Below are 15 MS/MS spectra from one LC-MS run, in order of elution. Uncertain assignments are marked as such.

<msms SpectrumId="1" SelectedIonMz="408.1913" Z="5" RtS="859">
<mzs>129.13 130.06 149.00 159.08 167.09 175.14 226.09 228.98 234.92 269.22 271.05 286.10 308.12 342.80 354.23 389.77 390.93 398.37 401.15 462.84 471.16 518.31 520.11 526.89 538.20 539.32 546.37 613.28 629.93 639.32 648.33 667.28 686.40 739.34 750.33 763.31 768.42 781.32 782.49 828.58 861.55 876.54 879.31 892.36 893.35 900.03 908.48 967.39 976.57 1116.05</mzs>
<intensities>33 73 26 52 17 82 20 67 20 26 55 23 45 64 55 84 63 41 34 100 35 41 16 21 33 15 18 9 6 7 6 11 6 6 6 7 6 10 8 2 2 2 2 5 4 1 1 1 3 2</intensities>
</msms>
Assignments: imm. W 159.08; y1 175.14; y3^2 234.92; b2-NH3 269.22; b2 286.10; y5^2 342.80; y7^2 471.16; b4-H2O 520.11; y8-H2O^2 526.89; b4 538.20; b4 13C 539.32; b5-H2O 648.33; y5-NH3 667.28; y10^2 686.40; y11^2 750.33; b6-H2O 763.31; b6 781.32; b7 967.39
ID: ERHDKDWEQESERHR (firm)
Mass error: -0.4 ppm | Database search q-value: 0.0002 | Organism: Mus musculus

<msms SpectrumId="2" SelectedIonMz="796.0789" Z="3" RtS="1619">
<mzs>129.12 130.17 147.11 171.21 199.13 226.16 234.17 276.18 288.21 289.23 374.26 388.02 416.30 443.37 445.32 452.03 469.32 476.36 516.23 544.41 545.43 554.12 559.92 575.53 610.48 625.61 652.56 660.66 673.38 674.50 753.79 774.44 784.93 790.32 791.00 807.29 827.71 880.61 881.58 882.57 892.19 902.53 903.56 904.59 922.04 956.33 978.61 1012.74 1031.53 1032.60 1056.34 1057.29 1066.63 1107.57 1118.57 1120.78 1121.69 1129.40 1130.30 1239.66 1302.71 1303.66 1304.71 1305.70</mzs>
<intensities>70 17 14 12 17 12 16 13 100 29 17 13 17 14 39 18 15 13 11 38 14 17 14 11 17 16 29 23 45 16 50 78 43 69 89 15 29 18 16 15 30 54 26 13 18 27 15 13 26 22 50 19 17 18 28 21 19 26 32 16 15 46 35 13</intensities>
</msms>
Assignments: y1-H2O 129.12; y1 147.11; b2 276.18; y3 374.26; y7^2 388.02; y4 445.32; b8^2 469.32; b4 476.36; y9^2 516.23; y5 544.41; y5 13C 545.43; y10^2 559.92; b10-H2O^2 575.53; y11^2 610.48; y6 673.38; y6 13C 674.50; y14^2 753.79; y7 774.44; precursor-H2O^3 790.32; b14^2 807.29; y15^2 827.71; b7 880.61; y16^2 892.19; y8 902.53; y8 13C 903.56; b16^2 922.04; y17^2 956.33; y18^2 1012.74; y9 1031.53; y19^2 1056.34; b9 1066.63; y10 1118.57; b20^2 or y20-H2O^2 1120.78; y12-H2O 1302.71
ID: KFSLKEFGETTSEQTEVAARK (firm)
Mass error: -1.1 ppm | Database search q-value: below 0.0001 | Organism: Mus musculus

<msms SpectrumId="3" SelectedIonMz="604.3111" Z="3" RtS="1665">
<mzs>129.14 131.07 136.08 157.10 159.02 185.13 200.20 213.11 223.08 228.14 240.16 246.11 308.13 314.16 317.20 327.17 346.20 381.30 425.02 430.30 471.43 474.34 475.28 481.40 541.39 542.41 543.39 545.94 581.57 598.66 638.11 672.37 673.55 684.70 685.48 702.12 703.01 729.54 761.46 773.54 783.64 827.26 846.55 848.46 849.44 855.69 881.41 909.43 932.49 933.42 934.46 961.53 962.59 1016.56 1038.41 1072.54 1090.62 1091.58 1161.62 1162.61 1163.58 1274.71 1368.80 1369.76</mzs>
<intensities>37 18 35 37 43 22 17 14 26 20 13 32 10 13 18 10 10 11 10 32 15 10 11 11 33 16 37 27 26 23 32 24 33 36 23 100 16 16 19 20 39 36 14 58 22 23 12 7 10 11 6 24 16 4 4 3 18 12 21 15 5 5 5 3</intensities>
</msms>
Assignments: y1-H2O 129.14; a2 131.07; imm. Y 136.08; b2 159.02; b3-H2O 228.14; b3 246.11; y3 346.20; y7^2 or a4 381.30; y8^2 425.02; y4 475.28; y9^2 481.40; y10^2 545.94; y11^2 581.57; precursor-H2O^3 598.66; y12^2 638.11; y6-H2O 672.37; y13^2 673.55; y14^2 702.12; y7 761.46; y15^2 783.64; y16^2 827.26; y17-H2O^2 846.55; y8 848.46; y8 13C 849.44; y17^2 855.69; y9 961.53; y9 13C 962.59; y10-H2O 1072.54; y10 1090.62; y10 13C 1091.58; y11 1161.62; y11 13C 1162.61; y12 1274.71
ID: TGSYGALAEISASKEAQK (firm)
Mass error: +0.3 ppm | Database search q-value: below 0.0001 | Organism: Mus musculus

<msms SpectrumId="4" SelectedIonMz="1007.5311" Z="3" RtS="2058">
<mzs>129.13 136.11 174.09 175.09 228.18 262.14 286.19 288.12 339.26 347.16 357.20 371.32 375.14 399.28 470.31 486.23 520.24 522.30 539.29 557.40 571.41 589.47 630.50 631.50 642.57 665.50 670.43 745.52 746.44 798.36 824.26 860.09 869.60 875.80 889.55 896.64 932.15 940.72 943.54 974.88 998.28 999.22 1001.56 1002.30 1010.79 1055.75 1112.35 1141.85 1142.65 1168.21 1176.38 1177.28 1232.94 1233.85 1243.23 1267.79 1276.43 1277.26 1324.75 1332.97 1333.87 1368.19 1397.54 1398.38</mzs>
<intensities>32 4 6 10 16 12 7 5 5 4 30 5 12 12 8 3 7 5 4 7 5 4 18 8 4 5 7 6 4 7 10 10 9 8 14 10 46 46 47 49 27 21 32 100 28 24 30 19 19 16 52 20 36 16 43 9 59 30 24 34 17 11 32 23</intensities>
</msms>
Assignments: y1 175.09; b2 228.18; y2 288.12; b3-H2O 339.26; b3 357.20; y3-H2O 371.32; b4 470.31; b5-H2O 539.29; b5 557.40; b10^2 571.41; y5 630.50; y5 13C 631.50; y11^2 665.50; b6 670.43; y6 745.52; y14^2 875.80; y23^3 932.15; y15^2 940.72; y24^3 974.88; y16^2 998.28; y8 1001.56; b17^2 1010.79; y17^2 1055.75; y18^2 1112.35; y19^2 1176.38; y20^2 1232.94; y21^2 1276.43; y22^2 1332.97; y23^2 1397.54
ID: VKELSIQIDDERQHVNDQKDQLTLR (firm)
Mass error: +0.9 ppm | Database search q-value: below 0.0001 | Organism: Mus musculus

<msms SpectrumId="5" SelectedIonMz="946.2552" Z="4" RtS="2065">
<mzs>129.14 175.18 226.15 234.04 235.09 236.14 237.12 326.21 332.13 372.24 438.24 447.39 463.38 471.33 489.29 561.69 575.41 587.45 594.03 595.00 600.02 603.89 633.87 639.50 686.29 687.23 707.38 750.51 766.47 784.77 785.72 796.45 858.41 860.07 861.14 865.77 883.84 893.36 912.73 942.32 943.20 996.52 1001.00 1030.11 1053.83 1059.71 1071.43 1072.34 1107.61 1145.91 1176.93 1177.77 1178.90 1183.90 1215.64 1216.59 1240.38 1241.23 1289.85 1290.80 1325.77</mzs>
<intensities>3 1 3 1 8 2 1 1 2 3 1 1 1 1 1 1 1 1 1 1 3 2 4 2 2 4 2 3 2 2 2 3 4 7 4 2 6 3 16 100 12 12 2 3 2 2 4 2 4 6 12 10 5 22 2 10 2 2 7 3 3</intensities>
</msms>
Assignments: b2 235.09; b3-H2O 332.13; y17^3 633.87; y7-NH3 766.47; b7 796.45; b8 893.36; y8 912.73; y28^3 996.52; y22^2 1176.93
ID: HPDIYAVPIKAPKPDAGLPPHMSSRPPEPQKAPSR (good)
Mass error: +0.8 ppm | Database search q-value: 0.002 | Organism: Mus musculus

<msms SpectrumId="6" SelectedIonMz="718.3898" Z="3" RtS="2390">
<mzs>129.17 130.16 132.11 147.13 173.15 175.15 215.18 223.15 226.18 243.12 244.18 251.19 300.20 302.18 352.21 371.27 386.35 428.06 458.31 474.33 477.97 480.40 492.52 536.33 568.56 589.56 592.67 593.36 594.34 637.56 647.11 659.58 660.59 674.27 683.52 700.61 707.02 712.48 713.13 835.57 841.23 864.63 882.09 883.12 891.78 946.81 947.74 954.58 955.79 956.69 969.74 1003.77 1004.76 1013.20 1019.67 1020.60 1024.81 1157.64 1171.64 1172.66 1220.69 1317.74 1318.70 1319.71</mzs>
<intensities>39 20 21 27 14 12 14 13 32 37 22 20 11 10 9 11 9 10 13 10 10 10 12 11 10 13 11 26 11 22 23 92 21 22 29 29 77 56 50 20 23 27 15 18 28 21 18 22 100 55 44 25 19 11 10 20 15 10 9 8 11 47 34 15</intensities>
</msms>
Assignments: y1-H2O 129.17; y1 147.13; a2 215.18; b2 243.12; b3 371.27; y4-H2O 458.31; y6 707.02; precursor-H2O^3 712.48; y12^2 713.13; b15-H2O^2 882.09; y16^2 955.79; y17^2 1020.60
ID: LEKMINTLILNYCQCLLK (fair)

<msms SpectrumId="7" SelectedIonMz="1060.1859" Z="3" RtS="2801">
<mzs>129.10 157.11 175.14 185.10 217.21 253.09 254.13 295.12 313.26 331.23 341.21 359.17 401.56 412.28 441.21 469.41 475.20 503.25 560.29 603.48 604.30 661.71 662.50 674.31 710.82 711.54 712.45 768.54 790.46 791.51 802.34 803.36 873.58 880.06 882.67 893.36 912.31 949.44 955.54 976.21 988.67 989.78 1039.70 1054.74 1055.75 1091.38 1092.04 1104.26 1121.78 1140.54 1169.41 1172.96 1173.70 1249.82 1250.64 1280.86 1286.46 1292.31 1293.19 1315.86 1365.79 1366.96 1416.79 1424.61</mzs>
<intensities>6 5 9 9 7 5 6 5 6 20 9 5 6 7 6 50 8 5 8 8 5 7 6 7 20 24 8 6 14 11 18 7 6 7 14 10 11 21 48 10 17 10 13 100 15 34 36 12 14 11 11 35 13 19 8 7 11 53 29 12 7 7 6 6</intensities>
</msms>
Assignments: y1-H2O 157.11; y1 175.14; y2-H2O 313.26; y2 331.23; y8^2 469.41; y13^2 710.82; y14^2 768.54; y16-H2O^2 873.58; b16^2 880.06; y16^2 882.67; y24^3 893.36; y26^3 955.54; y18^2 988.67; b21^2 1121.78; b27^2 1424.61
ID: SLDGEKSNTRDVIPMDTLGPDGYATVDRR (good)
Mass error: -0.1 ppm | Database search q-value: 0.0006 | Organism: Mus musculus

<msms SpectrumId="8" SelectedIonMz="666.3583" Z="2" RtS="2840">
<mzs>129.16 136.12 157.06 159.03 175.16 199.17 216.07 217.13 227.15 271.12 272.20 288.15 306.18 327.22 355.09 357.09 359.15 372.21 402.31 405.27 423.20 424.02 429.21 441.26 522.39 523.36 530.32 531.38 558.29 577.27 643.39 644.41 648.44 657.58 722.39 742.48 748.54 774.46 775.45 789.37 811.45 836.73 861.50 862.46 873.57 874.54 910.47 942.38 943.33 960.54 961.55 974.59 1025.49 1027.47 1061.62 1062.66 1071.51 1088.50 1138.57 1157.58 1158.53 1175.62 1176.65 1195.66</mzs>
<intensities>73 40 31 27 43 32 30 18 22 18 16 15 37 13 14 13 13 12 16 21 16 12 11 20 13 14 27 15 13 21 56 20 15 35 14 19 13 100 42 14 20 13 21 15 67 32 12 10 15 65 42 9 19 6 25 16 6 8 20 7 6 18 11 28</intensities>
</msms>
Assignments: a2 129.16; b2 157.06; y1 175.16; b3 271.12; y2 288.15; b4-NH3 355.09; b4 372.21; y3 402.31; b5-H2O 441.26; y4 530.32; b6 558.29; y5 643.39; y5 13C 644.41; precursor-H2O^2 657.58; y6 774.46; y6 13C 775.45; y7 873.57; y7 13C 874.54; y8 960.54; y8 13C 961.55; b10-NH3 1027.47; y9 1061.62; y9 13C 1062.66; y10 1175.62; y10 13C 1176.65
ID: GVNTSVMLQNLR (firm)
Mass error: -0.5 ppm | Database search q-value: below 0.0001 | Organism: Mus musculus

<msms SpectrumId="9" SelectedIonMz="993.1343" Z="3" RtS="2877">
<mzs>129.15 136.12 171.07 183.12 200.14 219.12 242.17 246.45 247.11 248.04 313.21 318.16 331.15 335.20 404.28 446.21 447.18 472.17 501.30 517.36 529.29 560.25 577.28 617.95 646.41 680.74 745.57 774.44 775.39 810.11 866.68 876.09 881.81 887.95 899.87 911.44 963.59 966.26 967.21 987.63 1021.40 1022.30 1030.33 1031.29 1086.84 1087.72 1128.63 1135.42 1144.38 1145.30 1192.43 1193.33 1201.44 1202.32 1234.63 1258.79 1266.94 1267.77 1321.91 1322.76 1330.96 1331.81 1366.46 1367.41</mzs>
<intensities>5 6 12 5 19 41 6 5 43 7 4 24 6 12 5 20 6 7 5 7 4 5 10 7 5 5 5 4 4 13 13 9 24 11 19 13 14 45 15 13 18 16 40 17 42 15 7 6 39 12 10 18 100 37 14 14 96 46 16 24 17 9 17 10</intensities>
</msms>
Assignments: y1-H2O 129.15; a2 219.12; b2 247.11; b3 318.16; y3 404.28; b4 446.21; b4 13C 447.18; y4 517.36; b5-NH3 560.25; b5 577.28; y5 646.41; y12^2 745.57; y6 774.44; y13^2 810.11; y14^2 866.68; y23^3 911.44; y16^2 966.26; y17^2 1030.33; y18^2 1086.84; y19^2 1144.38; y20^2 1201.44; y21^2 1266.94; y22-H2O^2 1321.91; y22^2 1330.96; y23^2 1366.46
ID: DMAQMNDLQAQIEESNKEKQELQEK (firm)
Mass error: +0.2 ppm | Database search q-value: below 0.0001 | Organism: Mus musculus

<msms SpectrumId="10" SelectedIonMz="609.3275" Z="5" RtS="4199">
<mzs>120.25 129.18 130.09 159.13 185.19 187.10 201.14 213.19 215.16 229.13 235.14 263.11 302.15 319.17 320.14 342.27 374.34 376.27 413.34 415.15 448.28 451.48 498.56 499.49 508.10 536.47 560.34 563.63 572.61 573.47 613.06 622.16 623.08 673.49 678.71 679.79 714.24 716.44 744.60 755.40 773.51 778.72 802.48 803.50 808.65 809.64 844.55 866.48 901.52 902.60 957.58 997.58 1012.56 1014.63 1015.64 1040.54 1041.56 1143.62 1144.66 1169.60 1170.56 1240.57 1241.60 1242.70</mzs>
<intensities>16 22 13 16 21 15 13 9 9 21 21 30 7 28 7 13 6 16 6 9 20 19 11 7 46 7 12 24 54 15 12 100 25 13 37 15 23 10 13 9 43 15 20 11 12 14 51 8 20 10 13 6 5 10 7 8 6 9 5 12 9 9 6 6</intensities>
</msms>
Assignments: imm. F 120.25; y1-H2O 129.18; y2-NH3 229.13; b3-NH3 302.15; b3 319.17; y3 374.34; b4 448.28; y8^2 451.48; y9^2 508.10; y10^2 572.61; y11^2 622.16; y6 673.49; y12^2 678.71; y13^2 714.24; b14^2 744.60; y14^2 778.72; y7 802.48; y7 13C 803.50; b16^2 844.55; y8 901.52; y8 13C 902.60; y9-NH3 997.58; y9 1014.63; y9 13C 1015.64; y10 1143.62; y10 13C 1144.66
ID: NGFEPASLKEEVGEEAIVELVENGKKVK (firm)
Mass error: +3.0 ppm | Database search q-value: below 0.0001 | Organism: Mus musculus

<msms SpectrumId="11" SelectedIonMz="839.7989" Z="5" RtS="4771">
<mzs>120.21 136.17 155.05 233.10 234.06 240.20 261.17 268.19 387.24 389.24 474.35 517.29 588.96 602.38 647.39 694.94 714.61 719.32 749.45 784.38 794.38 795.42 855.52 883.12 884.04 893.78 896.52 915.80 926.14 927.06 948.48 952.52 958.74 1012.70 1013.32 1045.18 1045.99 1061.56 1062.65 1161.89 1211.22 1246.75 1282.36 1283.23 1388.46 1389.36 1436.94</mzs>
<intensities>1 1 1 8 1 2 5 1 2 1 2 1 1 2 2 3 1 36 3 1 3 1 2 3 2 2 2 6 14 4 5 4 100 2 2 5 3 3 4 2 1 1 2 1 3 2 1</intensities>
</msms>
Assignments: a2 233.10; b2 261.17; b3 389.24; y4 474.35; y5 602.38; b5 647.39; y6 749.45; b6 794.38; b6 13C 795.42; y7 896.52; y25^3 926.14; b8 948.48; y26^3 958.74; y27^3 1013.32; b9 1061.56
ID: LFQEEFPGIPYPPDAAVECHRGECQSEGVLFFQGNRK (good)
Mass error: -3.5 ppm | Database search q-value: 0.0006

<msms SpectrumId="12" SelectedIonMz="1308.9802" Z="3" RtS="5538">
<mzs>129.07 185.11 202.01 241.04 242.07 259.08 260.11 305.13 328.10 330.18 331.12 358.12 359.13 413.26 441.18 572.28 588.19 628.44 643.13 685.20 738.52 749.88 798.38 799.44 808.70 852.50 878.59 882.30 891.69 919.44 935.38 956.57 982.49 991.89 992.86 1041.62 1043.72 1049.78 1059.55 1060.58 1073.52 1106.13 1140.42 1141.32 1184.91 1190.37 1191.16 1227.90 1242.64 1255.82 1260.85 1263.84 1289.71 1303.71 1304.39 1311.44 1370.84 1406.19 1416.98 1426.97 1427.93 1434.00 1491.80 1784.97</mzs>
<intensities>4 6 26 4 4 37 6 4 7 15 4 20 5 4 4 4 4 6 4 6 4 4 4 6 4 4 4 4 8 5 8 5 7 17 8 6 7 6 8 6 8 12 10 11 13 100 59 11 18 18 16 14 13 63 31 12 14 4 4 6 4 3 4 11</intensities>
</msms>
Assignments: y1-H2O 129.07; b2-NH3 185.11; b2 202.01; b3-H2O 241.04; b3-NH3 242.07; b3 259.08; a4 330.18; b4 358.12; b4 13C 359.13; b7 685.20; b8 798.38; y15^2 891.69; y16^2 935.38; y8 956.57; y17-H2O^2 982.49; y17^2 991.89; y9-H2O 1041.62; y9 1059.55; y9 13C 1060.58; b10 1073.52; b21^2 1141.32; y31^3 1190.37; y11 1289.71; y25^2 1426.97
ID: NSGVPDDIFKLDDLSVLDLSHNQLTECPRELENAK (good)
Mass error: -0.6 ppm | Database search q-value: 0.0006 | Organism: Mus musculus

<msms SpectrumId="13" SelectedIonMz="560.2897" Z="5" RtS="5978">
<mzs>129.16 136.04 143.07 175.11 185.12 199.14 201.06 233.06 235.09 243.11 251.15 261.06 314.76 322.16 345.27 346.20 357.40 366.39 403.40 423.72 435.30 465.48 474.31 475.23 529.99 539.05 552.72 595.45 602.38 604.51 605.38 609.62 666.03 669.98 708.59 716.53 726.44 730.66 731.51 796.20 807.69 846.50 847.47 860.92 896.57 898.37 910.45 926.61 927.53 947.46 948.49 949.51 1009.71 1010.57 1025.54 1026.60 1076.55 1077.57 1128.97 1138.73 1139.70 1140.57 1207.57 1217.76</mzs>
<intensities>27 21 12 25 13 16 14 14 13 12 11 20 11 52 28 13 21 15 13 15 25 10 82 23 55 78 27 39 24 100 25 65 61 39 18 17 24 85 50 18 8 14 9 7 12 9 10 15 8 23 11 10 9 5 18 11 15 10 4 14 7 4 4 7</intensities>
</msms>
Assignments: y1 175.11; b2 185.12; b3 322.16; y3 345.27; y6^2 366.39; y7^2 423.72; b4 435.30; y4 474.31; y4 13C 475.23; y9^2 539.05; y5 602.38; y10^2 604.51; b11^2 609.62; b12^2 666.03; y11^2 669.98; b13^2 730.66; b14^2 796.20; y7 846.50; y8 947.46; y8 13C 948.49; y9 1076.55; y9 13C 1077.57; y10 1207.57; b11 1217.76
ID: ALHLVEDLRGLLEMMETDEKEGLR (firm)
Mass error: -1.0 ppm | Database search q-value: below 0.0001 | Organism: Mus musculus

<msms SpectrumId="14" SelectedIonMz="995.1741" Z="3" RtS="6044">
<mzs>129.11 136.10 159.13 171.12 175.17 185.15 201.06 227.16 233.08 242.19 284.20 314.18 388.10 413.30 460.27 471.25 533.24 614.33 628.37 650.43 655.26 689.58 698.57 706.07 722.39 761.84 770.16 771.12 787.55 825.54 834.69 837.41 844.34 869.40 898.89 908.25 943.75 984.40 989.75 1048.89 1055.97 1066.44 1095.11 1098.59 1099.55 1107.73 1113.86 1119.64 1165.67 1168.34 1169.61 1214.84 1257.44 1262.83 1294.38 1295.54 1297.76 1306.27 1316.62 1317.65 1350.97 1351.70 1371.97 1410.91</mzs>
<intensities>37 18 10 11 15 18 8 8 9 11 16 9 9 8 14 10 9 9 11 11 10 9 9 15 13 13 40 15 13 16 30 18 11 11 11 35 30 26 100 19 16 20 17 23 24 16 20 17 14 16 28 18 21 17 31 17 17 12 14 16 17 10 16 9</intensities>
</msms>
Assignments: imm. W 159.13; y1 175.17; b2 242.19; y3 460.27; b4 471.25; b12^2 706.07; y5 722.39; b13^2 770.16; y12^2 787.55; b14-H2O^2 825.54; b14^2 834.69; y6 837.41; b15^2 908.25; b16^2 943.75; y7 984.40; y8 1098.59; y17^2 1107.73; y9 1169.61; y20^2 1257.44; b21^2 1262.83; b11 1297.76; y10 1316.62; y22^2 1371.97; b12 1410.91
ID: KLNDALDRLEELKEFANFDFDVWR (firm)
Mass error: +4.3 ppm | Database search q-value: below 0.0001 | Organism: Mus musculus

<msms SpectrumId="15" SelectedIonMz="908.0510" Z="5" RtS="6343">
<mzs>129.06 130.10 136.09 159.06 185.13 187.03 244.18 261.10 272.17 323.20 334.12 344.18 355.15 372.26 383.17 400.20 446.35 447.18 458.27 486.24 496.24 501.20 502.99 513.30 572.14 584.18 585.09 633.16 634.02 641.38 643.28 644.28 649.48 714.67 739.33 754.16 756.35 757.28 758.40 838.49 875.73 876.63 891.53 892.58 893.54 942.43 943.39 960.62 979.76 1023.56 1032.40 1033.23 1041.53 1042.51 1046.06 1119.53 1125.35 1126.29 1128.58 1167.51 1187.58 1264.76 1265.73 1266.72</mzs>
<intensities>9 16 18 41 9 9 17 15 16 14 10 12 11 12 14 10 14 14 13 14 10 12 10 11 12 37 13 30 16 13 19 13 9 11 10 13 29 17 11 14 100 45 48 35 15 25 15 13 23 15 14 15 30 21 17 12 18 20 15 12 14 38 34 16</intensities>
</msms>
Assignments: y1-NH3 130.10; imm. Y 136.09; imm. W 159.06; y2 244.18; y3 372.26; b4-NH3 383.17; b4 400.20; y8^2 446.35; b5-NH3 496.24; y9^2 502.99; b5 513.30; y11^2 633.16; b6 641.38; y12^2 714.67; b7-NH3 739.33; b7 756.35; b7 13C 757.28; y15^2 875.73; y8 891.53; y8 13C 892.58; b8 942.43; b8 13C 943.39; b9-H2O 1023.56; b9 1041.53; b9 13C 1042.51; y28^3 1128.58; y11 1264.76; y11 13C 1265.73
ID: QDGVLQDWVIDDCIGNWWRPNFEPPQYPYIPAHITKPK (good)
Mass error: +0.6 ppm | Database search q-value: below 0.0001 | Organism: Mus musculus

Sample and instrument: This sample is of Mus musculus origin. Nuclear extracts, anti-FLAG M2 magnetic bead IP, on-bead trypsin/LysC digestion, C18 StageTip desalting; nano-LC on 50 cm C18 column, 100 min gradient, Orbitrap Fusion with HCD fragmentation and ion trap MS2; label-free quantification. Sample conditions: strain: TX1072 female embryonic stem cell line or derived clone; material: embryonic stem cell nuclear extract; extract: anti-FLAG immunoprecipitation, on-bead digest. The digestion used trypsin. Acquisition details: instrument Orbitrap Fusion, fragmentation HCD. Fragment tolerance: 0.5 m/z.